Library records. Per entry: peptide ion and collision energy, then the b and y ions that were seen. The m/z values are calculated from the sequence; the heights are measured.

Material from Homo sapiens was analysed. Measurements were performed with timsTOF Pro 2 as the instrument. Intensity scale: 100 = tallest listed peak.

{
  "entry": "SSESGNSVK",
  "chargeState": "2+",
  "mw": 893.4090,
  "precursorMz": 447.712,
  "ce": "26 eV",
  "peaks": [[304.114, 71, "b3"], [333.213, 64, "y3"], [504.278, 85, "y5"], [591.310, 76, "y6"], [720.352, 100, "y7"], [807.384, 64, "y8"]]
}

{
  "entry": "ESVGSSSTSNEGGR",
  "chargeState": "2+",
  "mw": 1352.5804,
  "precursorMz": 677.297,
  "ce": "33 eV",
  "peaks": [[217.082, 21, "b2"], [289.162, 54, "y3"], [316.150, 25, "b3"], [373.172, 36, "b4"], [418.204, 78, "y4"], [460.204, 9, "b5"], [532.247, 32, "y5"], [619.279, 9, "y6"], [720.327, 100, "y7"], [807.359, 9, "y8"], [894.391, 91, "y9"], [981.423, 52, "y10"], [1038.445, 40, "y11"], [1065.433, 18, "b11"]]
}

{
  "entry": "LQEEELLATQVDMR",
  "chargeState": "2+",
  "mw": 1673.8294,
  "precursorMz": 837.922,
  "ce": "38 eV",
  "peaks": [[242.150, 61, "b2"], [306.159, 100, "y2"], [371.193, 55, "b3"], [421.186, 59, "y3"], [500.235, 45, "b4"], [520.255, 66, "y4"], [629.278, 65, "b5"], [648.313, 50, "y5"], [742.362, 99, "b6"], [749.361, 96, "y6"], [820.398, 82, "y7"], [855.446, 65, "b7"], [926.483, 13, "b8"], [933.482, 66, "y8"], [1046.566, 34, "y9"], [1175.609, 12, "y10"], [1254.658, 12, "b11"], [1304.651, 62, "y11"], [1433.694, 26, "y12"]]
}

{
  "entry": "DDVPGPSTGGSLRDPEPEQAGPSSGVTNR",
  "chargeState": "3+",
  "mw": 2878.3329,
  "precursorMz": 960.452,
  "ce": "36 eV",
  "peaks": [[330.130, 63, "b3"], [390.210, 48, "y3"], [427.182, 60, "b4"], [473.241, 71, "y10^2"], [484.204, 41, "b5"], [581.257, 32, "b6"], [633.331, 84, "y6"], [650.318, 47, "y13^2"], [668.289, 62, "b7"], [820.879, 66, "y16^2"], [874.438, 47, "y9"], [898.930, 14, "y17^2"], [945.475, 30, "y10"], [955.472, 55, "y18^2"], [967.940, 49, "b19^2"], [1003.458, 100, "b20^2"]]
}

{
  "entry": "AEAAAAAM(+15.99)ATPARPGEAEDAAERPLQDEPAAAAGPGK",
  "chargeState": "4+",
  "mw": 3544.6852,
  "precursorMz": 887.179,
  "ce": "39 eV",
  "peaks": [[272.124, 24, "b3"], [301.187, 39, "y3"], [343.161, 100, "b4"], [414.198, 63, "b5"], [485.235, 27, "b6"], [600.296, 72, "b13^2"], [774.345, 35, "b9"], [868.452, 22, "y10"], [874.950, 34, "y18^2"], [875.393, 29, "b10"]]
}

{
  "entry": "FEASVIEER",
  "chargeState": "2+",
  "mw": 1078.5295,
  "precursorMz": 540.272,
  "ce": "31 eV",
  "peaks": [[277.118, 26, "b2"], [304.162, 7, "y2"], [348.155, 5, "b3"], [433.204, 18, "y3"], [435.187, 8, "b4"], [534.256, 7, "b5"], [546.288, 100, "y4"], [645.357, 28, "y5"], [732.389, 21, "y6"], [803.426, 53, "y7"], [905.425, 10, "b8"], [932.468, 25, "y8"]]
}

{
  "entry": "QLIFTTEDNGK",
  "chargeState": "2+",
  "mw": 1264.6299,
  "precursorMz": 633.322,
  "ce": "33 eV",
  "peaks": [[242.150, 48, "b2"], [355.234, 92, "b3"], [433.204, 54, "y4"], [663.294, 100, "y6"], [764.342, 88, "y7"], [911.411, 80, "y8"], [1024.495, 50, "y9"]]
}

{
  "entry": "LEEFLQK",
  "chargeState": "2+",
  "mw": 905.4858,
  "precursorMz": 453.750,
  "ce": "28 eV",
  "peaks": [[243.134, 90, "b2"], [275.171, 29, "y2"], [372.177, 35, "b3"], [388.255, 49, "y3"], [519.245, 28, "b4"], [535.324, 62, "y4"], [632.329, 26, "b5"], [664.366, 72, "y5"], [793.409, 100, "y6"]]
}

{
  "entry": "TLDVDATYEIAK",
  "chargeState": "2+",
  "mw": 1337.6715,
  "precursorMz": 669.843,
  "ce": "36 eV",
  "peaks": [[215.139, 34, "b2"], [218.150, 16, "y2"], [330.166, 74, "b3"], [331.234, 31, "y3"], [429.234, 15, "b4"], [460.277, 14, "y4"], [544.261, 31, "b5"], [615.298, 28, "b6"], [623.340, 7, "y5"], [716.346, 24, "b7"], [724.388, 36, "y6"], [795.425, 77, "y7"], [910.452, 100, "y8"], [1009.520, 15, "y9"], [1124.547, 8, "y10"], [1237.631, 15, "y11"]]
}